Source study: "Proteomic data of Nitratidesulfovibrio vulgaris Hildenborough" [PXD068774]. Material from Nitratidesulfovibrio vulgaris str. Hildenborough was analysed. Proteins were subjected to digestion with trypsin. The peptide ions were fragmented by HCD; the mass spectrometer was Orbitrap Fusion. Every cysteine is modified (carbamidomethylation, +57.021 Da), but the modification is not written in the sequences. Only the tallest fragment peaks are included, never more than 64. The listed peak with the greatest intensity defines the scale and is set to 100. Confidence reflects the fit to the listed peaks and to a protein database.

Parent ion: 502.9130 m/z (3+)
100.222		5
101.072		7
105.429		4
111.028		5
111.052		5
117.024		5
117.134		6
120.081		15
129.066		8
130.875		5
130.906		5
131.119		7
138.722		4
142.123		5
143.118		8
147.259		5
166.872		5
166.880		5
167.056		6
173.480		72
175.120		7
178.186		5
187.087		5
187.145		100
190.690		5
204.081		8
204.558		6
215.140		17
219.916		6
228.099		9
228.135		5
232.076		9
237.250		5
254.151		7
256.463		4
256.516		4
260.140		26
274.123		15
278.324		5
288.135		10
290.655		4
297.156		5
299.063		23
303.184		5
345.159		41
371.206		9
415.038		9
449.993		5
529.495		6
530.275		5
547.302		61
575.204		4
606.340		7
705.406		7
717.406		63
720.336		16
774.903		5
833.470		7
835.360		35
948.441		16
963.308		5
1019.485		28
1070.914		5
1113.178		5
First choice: TILCAIDFSDHSK (firm)
Mods: only the fixed ones; Molecular formula: C65H103N17O22S; Monoisotopic mass: 1505.7184 Da; Mass error: -0.8 ppm; Intensity explained: 34%; Backbone bonds with an ion: 6 of 12; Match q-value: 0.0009; Organism: Nitratidesulfovibrio vulgaris; Order not fixed by the main ion series: T1-I2, L3-C4, F8-D10, H11-K13
What each peak is: [(371.206, "y3 +HSK"), (720.336, "y6 +FSD"), (835.360, "y7 +D"), (948.441, "y8 +I"), (1019.485, "y9 +A"), (215.140, "b2 +TI"), (187.145, "a2"), (345.159, "internal LCA"), (120.081, "imm. F")]